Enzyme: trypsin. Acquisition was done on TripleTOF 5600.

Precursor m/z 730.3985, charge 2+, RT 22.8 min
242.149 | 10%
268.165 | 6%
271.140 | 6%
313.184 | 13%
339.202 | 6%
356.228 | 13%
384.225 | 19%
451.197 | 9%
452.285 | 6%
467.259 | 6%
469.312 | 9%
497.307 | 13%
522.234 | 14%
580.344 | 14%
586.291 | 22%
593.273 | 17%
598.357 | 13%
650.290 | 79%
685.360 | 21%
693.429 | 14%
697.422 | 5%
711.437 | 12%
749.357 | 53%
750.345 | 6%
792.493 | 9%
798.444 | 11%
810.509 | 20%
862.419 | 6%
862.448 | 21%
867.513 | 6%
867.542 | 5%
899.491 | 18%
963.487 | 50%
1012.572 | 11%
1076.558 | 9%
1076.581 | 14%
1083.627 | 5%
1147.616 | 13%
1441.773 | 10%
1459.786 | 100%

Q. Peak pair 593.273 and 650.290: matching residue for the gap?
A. Gap 57.017: glycine (G), residue mass 57.021.

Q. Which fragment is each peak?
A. y3 at 451.197; y4 at 522.234; y5 at 593.273; y6 at 650.290; y7 at 749.357; y8 at 862.448; y9 at 963.487; y10 at 1076.581; y11 at 1147.616; b3 at 242.149; b4 at 313.184; b5 at 384.225; b6 at 497.307; b7 at 598.357; b8 at 711.437; b9 at 810.509; b10 at 867.542; y6-CH4SO at 586.291; y7-CH4SO at 685.360; y8-CH4SO at 798.444; y9-CH4SO at 899.491; y10-CH4SO at 1012.572; y11-CH4SO at 1083.627; b7-H2O at 580.344; b8-H2O at 693.429; b9-H2O at 792.493; a5 at 356.228; a6 at 469.312; prec at 1459.786

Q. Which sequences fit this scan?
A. AGIAALTLVGAAEM[+15.9949]R (confidence 99%)

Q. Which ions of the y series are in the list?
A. y3, y4, y5, y6, y7, y8, y9, y10 and y11.

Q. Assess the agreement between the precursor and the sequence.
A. Expected m/z 730.4005; deviation -2.7 ppm.

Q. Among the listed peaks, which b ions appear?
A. b3, b4, b5, b6, b7, b8, b9 and b10.